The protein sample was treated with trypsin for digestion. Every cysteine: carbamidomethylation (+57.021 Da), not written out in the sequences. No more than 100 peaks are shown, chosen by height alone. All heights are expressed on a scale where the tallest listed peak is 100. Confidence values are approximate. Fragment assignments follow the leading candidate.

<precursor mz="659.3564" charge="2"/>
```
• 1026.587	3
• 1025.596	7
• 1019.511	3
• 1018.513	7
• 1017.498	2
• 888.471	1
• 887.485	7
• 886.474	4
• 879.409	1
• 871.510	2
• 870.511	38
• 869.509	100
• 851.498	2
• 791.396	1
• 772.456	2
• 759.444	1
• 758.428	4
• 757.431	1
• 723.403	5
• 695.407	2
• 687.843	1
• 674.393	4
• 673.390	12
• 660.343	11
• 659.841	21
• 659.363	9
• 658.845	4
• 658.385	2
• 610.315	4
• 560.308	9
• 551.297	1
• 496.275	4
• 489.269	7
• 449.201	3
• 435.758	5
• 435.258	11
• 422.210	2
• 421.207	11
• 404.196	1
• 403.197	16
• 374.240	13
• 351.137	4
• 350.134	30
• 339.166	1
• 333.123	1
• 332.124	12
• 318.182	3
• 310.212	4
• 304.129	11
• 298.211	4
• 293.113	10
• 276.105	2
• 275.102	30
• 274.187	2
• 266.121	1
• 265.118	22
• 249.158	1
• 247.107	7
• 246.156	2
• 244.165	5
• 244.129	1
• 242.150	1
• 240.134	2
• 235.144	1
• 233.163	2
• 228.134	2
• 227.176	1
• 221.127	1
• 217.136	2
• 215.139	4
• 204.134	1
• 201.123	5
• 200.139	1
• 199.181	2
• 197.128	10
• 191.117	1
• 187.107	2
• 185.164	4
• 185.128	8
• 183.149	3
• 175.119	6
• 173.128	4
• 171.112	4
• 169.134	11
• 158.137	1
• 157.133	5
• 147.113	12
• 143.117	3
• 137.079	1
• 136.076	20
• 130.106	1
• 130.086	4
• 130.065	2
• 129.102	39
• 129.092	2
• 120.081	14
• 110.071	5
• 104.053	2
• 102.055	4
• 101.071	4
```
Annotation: 147.11 = y1 +K, 374.24 = y4 +GGI, 489.27 = y5 +D, 560.31 = y6 +A, 673.39 = y7 +I, 772.46 = y8 +V, 869.51 = y9 +P, 435.26 = y9 2+, 1025.60 = y11 +GV, 293.11 = b2 +EY, 350.13 = b3 +G, 449.20 = b4 +V, 129.10 = y1-H2O, 130.09 = y1-NH3, 851.50 = y9-H2O, 275.10 = b2-H2O, 332.12 = b3-H2O, 102.06 = a1, 265.12 = a2, 421.21 = a4, 143.12 = internal GI-CO, 157.13 = internal IA-CO, 169.13 = internal VP-CO, 171.11 = internal GI, 185.13 = internal IA, 197.13 = internal VP, 228.13 = internal GGI, 310.21 = internal PVI, 496.28 = internal PVIAD, 136.08 = Imm-Y, 130.11 = y1-H2O isotope, 137.08 = Imm-Y isotope, 158.14 = internal IA-CO isotope, 266.12 = a2 isotope, 276.11 = b2-H2O isotope, 351.14 = b3 isotope, 422.21 = a4 isotope, 435.76 = y9 2+ isotope, 674.39 = y7 isotope, 870.51 = y9 isotope, 871.51 = y9 2nd isotope
Ranked matches:
#1 EYGVPVIADGGIK | 0.99
Precursor error: +0.5 ppm; Neutral mass: 1316.698 Da; Order taken from the database: E1-Y2, G10-I12